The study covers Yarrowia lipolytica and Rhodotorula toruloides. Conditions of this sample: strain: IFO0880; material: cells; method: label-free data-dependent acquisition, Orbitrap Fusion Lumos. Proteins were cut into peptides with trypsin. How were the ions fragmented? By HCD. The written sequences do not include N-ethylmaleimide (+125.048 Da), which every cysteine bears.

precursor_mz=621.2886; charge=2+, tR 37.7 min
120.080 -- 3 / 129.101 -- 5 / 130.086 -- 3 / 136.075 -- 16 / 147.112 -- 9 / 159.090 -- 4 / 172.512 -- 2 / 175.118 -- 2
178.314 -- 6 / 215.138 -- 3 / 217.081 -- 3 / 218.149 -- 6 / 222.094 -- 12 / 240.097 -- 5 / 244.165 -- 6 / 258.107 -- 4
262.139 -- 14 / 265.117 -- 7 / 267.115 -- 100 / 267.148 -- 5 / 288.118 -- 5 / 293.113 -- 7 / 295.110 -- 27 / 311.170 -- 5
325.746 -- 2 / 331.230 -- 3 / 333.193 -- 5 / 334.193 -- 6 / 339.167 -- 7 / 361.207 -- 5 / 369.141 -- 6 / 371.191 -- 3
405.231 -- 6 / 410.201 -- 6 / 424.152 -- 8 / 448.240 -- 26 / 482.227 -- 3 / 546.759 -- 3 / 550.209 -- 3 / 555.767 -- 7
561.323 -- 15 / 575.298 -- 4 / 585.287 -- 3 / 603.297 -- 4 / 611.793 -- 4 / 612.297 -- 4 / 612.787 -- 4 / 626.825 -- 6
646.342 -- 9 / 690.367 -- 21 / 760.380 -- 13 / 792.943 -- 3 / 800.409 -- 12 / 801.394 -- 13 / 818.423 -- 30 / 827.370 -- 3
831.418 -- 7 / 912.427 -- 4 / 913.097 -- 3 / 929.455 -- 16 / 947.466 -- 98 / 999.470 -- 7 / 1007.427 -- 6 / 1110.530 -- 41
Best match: MYEQEISVDK (high, 99%)
Precursor error: -1.5 ppm; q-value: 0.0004; Residues whose order the peaks leave open: none
Annotation:
y1-H2O	129.101
y1-NH3	130.086
immonium Y	136.075
y1	147.112
EQ-H2O internal	240.097
EQ internal	258.107
y2	262.139
YE-CO internal	265.117
a2	267.115
YE internal	293.113
b2	295.110
y3	361.207
QEI internal	371.191
b3	424.152
y4	448.240
y9-H2O++	546.759
YEQE internal	550.209
y9++	555.767
y5	561.323
y6	690.367
y7-H2O	800.409
y7-NH3	801.394
y7	818.423
y8-H2O	929.455
y8	947.466
y9	1110.530